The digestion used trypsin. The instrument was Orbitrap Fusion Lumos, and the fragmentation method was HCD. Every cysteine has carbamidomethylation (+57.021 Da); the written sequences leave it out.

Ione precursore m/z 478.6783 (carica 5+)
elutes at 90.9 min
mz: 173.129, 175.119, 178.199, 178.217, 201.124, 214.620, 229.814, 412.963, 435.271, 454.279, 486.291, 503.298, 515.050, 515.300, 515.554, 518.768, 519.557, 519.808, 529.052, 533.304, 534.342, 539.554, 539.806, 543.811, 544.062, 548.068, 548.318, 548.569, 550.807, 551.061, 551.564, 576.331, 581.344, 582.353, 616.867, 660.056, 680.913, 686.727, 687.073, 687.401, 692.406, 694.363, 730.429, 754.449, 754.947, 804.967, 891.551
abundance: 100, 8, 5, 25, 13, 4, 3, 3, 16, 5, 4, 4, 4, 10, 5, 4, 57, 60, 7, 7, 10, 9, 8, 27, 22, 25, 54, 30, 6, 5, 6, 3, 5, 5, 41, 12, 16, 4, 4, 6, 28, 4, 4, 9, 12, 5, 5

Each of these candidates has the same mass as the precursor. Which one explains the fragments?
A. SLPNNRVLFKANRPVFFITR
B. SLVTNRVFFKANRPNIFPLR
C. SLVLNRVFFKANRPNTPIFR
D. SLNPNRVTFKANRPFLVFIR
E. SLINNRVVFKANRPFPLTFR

Answer: D, SLNPNRVTFKANRPFLVFIR. Match counts for b and y ions: 5 for A, 3 for B, 5 for C, 15 for D and 3 for E.

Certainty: 99%
Labelled peaks:
173.13,a2
175.12,y1
201.12,b2
435.27,y3
454.28,y11+++
503.30,y12+++
534.34,y4
581.34,y9++
616.87,y10++
660.06,y16+++
680.91,y11++
692.41,y17+++
730.43,y18+++
754.45,y12++
754.95,y12++ 13C
804.97,y13++
891.55,y7